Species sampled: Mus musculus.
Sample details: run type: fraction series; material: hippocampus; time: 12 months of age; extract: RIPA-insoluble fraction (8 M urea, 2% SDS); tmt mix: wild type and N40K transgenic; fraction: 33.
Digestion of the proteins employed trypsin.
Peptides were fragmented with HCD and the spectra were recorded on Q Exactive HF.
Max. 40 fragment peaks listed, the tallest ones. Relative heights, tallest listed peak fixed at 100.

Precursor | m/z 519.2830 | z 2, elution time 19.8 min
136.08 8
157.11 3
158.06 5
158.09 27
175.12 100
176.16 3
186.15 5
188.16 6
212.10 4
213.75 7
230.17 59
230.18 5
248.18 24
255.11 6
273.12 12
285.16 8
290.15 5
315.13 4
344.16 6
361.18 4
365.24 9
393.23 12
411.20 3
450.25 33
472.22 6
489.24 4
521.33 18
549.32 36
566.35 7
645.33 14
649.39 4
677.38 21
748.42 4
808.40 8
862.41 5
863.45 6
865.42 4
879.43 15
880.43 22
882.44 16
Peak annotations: y1 175.12; y2 290.15; y3 361.18; y4 489.24; y6 645.33; b1 393.23; b2 450.25; b3 549.32; b4 677.38; b5 748.42; b6 863.45; y1-H2O 157.11; y1-NH3 158.09; y2-NH3 273.12; y3-NH3 344.16; y4-NH3 472.22; a1 365.24; a3 521.33; a4 649.39; internal-GVQ 285.16; internal-QAD 315.13; imm. Y 136.08; whole tag 230.17
Proposed peptide: (tmt)-YGVQADR
Reliability: 99%
Monoisotopic mass: 1036.5504 Da | Error: +1.0 ppm | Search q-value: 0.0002 | Protein match: Src substrate cortactin (Cttn, Q60598)